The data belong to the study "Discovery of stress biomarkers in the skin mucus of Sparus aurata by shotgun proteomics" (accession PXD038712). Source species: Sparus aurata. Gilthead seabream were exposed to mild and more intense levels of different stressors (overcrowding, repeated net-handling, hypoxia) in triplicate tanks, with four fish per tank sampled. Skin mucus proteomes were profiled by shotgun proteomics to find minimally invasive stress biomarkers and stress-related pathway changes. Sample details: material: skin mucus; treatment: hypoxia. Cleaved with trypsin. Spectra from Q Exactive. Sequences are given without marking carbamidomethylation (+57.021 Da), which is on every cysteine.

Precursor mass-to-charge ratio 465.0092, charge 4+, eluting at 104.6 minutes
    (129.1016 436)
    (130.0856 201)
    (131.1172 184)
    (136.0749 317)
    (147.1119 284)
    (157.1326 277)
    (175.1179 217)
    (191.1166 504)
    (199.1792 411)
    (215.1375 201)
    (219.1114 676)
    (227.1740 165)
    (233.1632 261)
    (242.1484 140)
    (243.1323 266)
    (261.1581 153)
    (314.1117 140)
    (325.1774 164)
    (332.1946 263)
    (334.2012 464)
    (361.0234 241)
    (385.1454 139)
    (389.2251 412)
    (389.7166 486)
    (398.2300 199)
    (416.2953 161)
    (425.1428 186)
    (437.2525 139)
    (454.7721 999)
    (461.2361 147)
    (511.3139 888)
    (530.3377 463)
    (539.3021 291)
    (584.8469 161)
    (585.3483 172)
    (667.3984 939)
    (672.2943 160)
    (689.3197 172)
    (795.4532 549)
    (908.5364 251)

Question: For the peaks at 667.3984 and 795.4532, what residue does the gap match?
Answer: Difference 128.0548, in line with glutamine (Q) (residue mass 128.0586).

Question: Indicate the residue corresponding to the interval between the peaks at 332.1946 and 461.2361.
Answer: Gap: 129.0415 | Match: glutamate (E) | Residue mass: 129.0426

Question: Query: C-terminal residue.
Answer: K, lysine.

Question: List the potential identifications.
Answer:
- FALENNFLLQHNIRK: almost certain

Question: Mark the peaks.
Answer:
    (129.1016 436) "y1-H2O"
    (130.0856 201) "y1-NH3"
    (131.1172 184) "?"
    (136.0749 317) "?"
    (147.1119 284) "y1"
    (157.1326 277) "?"
    (175.1179 217) "?"
    (191.1166 504) "a2"
    (199.1792 411) "int. LL-CO"
    (215.1375 201) "int. LE-CO"
    (219.1114 676) "b2"
    (227.1740 165) "int. LL"
    (233.1632 261) "int. FL-CO"
    (242.1484 140) "int. LQ"
    (243.1323 266) "int. LE"
    (261.1581 153) "int. FL"
    (314.1117 140) "?"
    (325.1774 164) "?"
    (332.1946 263) "b3"
    (334.2012 464) "y5++"
    (361.0234 241) "?"
    (385.1454 139) "?"
    (389.2251 412) "?"
    (389.7166 486) "y6-NH3++"
    (398.2300 199) "y6++"
    (416.2953 161) "y3"
    (425.1428 186) "?"
    (437.2525 139) "?"
    (454.7721 999) "y7++"
    (461.2361 147) "b4"
    (511.3139 888) "y8++"
    (530.3377 463) "y4"
    (539.3021 291) "?"
    (584.8469 161) "y9++"
    (585.3483 172) "y9++ 13C"
    (667.3984 939) "y5"
    (672.2943 160) "b6-NH3"
    (689.3197 172) "b6"
    (795.4532 549) "y6"
    (908.5364 251) "y7"